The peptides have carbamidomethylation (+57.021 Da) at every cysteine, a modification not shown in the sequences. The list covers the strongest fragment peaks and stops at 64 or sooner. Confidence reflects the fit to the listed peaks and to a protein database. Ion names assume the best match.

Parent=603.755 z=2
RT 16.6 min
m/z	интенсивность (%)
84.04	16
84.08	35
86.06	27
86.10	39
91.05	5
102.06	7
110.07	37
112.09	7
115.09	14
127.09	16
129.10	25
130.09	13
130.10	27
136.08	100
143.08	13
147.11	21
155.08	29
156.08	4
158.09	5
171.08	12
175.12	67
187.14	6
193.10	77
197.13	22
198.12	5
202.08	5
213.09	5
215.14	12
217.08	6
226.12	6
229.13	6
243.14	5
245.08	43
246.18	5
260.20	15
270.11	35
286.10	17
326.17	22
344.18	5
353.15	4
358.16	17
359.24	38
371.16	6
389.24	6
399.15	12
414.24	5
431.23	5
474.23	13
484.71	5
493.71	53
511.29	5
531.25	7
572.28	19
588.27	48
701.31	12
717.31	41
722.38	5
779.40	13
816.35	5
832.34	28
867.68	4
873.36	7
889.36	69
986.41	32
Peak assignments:
| m/z | ion |
|---|---|
| 175.12 | y1 |
| 474.23 | y4 |
| 531.25 | y5 |
| 588.27 | y6 |
| 717.31 | y7 |
| 832.34 | y8 |
| 889.36 | y9 |
| 986.41 | y10 |
| 493.71 | y10^2 |
| 158.09 | y1-17 |
| 484.71 | y10-18^2 |
| 193.10 | a2 |
| 127.09 | PG-28 internal |
| 143.08 | GP(ox)-28 internal |
| 155.08 | PG internal |
| 171.08 | GP(ox) internal |
| 217.08 | DE-28 internal |
| 245.08 | DE internal |
| 270.11 | PGD internal |
| 399.15 | PGDE internal |
| 84.04 | imm(E-18) |
| 102.06 | imm(E) |
| 112.09 | imm(R-17) |
| 136.08 | imm(Y) |
Call: GYPGDEGGP(ox)GER
Confidence: moderate
Precursor neutral mass: 1205.495 Da

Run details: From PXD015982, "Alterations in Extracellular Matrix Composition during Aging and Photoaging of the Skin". Sample organism: Homo sapiens. Cryo-milled skin was extracted step-wise into a cellular fraction (NaCl/CHAPS), a soluble ECM fraction (chaotrope) and an insoluble ECM fraction (CNBr digest). Each fraction was digested by FASP with trypsin and analysed by nanoLC C18 120-min gradient on an LTQ Orbitrap Velos with top-20 CID. Conditions of this sample: material: skin, forearm (sun-exposed). For digestion, trypsin was used. MS/MS acquired on LTQ Orbitrap Velos.